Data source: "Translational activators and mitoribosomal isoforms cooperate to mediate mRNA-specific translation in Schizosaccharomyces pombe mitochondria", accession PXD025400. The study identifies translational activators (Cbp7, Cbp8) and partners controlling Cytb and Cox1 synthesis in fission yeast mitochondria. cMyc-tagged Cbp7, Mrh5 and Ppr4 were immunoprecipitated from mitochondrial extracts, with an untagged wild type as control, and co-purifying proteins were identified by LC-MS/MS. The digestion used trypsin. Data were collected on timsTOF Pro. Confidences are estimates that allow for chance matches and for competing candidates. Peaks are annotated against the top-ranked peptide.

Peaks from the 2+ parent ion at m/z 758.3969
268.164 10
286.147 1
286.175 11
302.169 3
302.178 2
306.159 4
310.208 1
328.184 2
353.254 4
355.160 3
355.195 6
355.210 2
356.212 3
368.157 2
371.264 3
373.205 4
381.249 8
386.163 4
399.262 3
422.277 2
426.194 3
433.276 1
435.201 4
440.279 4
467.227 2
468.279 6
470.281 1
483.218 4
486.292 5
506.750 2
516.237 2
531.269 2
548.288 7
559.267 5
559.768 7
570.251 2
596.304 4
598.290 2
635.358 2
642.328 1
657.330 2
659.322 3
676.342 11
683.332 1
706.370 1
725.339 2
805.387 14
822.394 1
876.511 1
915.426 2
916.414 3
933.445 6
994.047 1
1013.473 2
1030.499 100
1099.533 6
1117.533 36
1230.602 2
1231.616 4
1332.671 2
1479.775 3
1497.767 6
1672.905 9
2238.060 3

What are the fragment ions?
y2 +MR (306.159); y3 +E (435.201); y4 +L (548.288); y5 +Q (676.342); y6 +E (805.387); y7 +Q (933.445); y7(2+) (467.227); y8 +P (1030.499); y9 +S (1117.533); y9(2+) (559.267); y10 +L (1230.602); b3 +ALT (286.175); b4 +L (399.262); b5 +S (486.292); y5-NH3 (659.322); y7-H2O (915.426); y7-NH3 (916.414); y8-NH3 (1013.473); y8-H2O(2+) (506.750); y11-H2O(2+) (657.330); b3-H2O (268.164); b4-H2O (381.249); b5-H2O (468.279); a4 (371.264); internal TLS (302.169); internal PQE (355.160); internal PQEQ (483.218); internal PQEQL (596.304); y9(2+) iso1 (559.768)

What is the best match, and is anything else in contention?
1. ALTLSPQEQLEMR: almost certain

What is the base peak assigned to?
m/z 1030.499 represents y8, namely the last 8 residues (PQEQLEMR), charge 1+.

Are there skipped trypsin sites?
No missed sites.

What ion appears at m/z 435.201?
Ion y3 is the peak at m/z 435.201: the last 3 residues (EMR), charge 1+.

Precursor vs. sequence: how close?
m/z calculated: 758.3954. Resulting error: +2.0 ppm.